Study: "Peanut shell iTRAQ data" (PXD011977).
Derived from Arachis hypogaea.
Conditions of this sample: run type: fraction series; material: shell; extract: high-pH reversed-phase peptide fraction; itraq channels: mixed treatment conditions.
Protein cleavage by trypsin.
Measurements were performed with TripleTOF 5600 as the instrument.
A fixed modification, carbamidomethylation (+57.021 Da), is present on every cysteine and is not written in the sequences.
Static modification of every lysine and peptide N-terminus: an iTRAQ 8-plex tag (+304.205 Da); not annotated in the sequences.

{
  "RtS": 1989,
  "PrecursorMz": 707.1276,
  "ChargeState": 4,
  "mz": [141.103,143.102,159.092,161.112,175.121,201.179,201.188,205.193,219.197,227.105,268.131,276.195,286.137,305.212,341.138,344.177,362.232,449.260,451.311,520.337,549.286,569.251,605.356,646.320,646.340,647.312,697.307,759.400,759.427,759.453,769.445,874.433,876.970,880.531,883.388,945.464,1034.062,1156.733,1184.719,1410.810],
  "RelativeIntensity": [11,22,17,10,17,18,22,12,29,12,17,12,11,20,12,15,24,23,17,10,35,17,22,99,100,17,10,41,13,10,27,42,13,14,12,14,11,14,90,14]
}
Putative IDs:
  GSVGFKPENLDQADIPSTWR - 99%
Mods: only the fixed ones | Elemental formula: C112[13C]14H197N33[15N]2O38 | Theoretical neutral mass: 2824.4969 Da | Error: -5.5 ppm | Matched intensity: 54% | Bond coverage: 11 of 19 | Order taken from the database: V3-G4, F5-K6, P7-E8, N9-Q12, S17-W19
Matched peaks:
646.340  y5
1184.719  b6
874.433  y7
549.286  y4
362.232  b1
449.260  b2
605.356  b4
305.212  whole tag
569.251  int PENLD
159.092  Imm-W
175.121  y1
344.177  y2-NH3
1156.733  a6
945.464  y8
1410.810  b8
759.427  y6
1034.062  b14 2+
286.137  int PST
520.337  a3